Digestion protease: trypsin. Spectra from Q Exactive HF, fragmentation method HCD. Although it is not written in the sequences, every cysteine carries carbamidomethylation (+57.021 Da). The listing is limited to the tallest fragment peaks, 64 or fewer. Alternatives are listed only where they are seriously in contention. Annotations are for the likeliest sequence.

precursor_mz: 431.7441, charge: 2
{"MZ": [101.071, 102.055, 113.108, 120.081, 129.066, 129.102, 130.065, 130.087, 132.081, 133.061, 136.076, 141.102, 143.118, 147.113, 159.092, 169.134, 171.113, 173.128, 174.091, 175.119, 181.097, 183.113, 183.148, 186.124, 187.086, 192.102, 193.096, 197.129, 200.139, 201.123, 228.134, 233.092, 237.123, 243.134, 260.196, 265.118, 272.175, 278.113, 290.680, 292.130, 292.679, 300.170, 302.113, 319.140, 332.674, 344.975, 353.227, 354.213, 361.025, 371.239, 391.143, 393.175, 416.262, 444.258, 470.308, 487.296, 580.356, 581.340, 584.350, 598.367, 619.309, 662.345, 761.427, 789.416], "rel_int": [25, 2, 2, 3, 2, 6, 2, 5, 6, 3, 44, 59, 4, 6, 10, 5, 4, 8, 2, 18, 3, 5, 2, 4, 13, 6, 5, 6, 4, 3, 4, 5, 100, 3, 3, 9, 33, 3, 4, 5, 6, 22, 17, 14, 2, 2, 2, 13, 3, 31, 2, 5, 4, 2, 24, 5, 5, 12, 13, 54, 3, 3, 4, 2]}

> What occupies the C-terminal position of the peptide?
Arginine, i.e. R.

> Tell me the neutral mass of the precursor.
Applying (m/z − 1.00728) × 2 yields 861.474 Da.

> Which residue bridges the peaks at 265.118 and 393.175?
Between the peaks lies a gap of 128.057, matching glutamine (Q), for which the residue mass is 128.059.

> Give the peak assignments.
101.071 is Q immonium, 136.076 is Y immonium, 169.134 is internal VP-CO, 175.119 is y1, 197.129 is internal VP, 200.139 is internal QV-CO, 228.134 is internal QV, 237.123 is a2, 265.118 is b2, 292.130 is internal YQ, 353.227 is y3-H2O, 354.213 is y3-NH3, 371.239 is y3, 393.175 is b3, 470.308 is y4, 581.340 is y5-NH3, 598.367 is y5, 761.427 is y6

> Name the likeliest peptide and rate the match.
TYQVPVR
Match probability: 0.99

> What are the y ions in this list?
y1, y3, y4, y5 and y6.

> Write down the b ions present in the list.
b2 and b3.

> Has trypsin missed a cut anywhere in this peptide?
No site was missed.